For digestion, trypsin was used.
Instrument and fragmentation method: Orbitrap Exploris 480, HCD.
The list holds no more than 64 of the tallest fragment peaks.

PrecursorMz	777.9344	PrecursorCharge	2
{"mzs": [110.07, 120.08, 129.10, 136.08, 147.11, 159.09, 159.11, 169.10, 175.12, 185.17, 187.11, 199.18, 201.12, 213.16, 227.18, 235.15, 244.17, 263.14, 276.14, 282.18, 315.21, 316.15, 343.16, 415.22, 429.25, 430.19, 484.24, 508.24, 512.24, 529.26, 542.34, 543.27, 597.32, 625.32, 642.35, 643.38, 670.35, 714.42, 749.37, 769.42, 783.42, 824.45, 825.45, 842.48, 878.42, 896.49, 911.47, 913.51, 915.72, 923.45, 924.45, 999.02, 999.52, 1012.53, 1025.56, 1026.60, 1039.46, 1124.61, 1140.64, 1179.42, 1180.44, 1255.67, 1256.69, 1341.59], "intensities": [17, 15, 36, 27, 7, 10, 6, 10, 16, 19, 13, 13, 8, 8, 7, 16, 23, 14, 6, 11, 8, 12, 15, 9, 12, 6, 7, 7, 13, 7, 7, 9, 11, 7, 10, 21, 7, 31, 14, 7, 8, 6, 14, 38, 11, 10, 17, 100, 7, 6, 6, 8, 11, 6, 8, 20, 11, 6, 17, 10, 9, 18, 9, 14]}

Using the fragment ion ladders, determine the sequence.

The 2+ precursor ion, m/z 777.9344, has neutral mass 1553.854 Da.

Reading from the C-terminal end, the y series starts at water plus a proton (19.018):
y1 147.11: +128.09 = K
y2 244.17: +97.06 = P
y3 315.21: +71.04 = A
y4 429.25: +114.04 = N
y5 542.34: +113.09 = L/I
y6 643.38: +101.04 = T
y7 714.42: +71.04 = A
y8 842.48: +128.06 = Q
y9 913.51: +71.03 = A
y10 1026.60: +113.09 = L/I
y11 1140.64: +114.04 = N
y12 1255.67: +115.03 = D
Remainder from the last y ion to MH+: 299.19 = a stretch of undetermined residues

Take a proton (1.007) as the start and read the b series from the N-terminus:
b2 187.11: +186.10 = possibly S + V (order not shown)
b4 415.22: +228.11 = possibly D + L/I, or E + V, or M + P (order not shown)
b5 529.26: +114.04 = N
b6 642.35: +113.09 = L/I

Joining the ladders at b 187.11 and y 1255.67: 113.09 = L/I

The steps fix (186.10 Da)LDNLAQATLNAPK, where a mass stands for residues that they leave open. I and L are not distinguished.

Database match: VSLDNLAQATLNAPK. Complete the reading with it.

VS accounts for the 186.10 gap (calc. 186.100).
Total: 1553.841 Da calculated, 1553.854 Da from the precursor.

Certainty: 0.99
Marked peaks: 129.10: y1-H2O | 147.11: y1 | 159.11: a2 | 169.10: b2-H2O | 187.11: b2 | 201.12: int SL | 244.17: y2 | 282.18: b3-H2O | 315.21: y3 | 316.15: int SLD | 343.16: int LDN | 415.22: b4 | 429.25: y4 | 512.24: b5-NH3 | 529.26: b5 | 542.34: y5 | 625.32: b6-NH3 | 642.35: b6 | 643.38: y6 | 714.42: y7 | 769.42: prec-NH3^2 | 825.45: y8-NH3 | 842.48: y8 | 896.49: y9-NH3 | 913.51: y9 | 1026.60: y10 | 1140.64: y11 | 1255.67: y12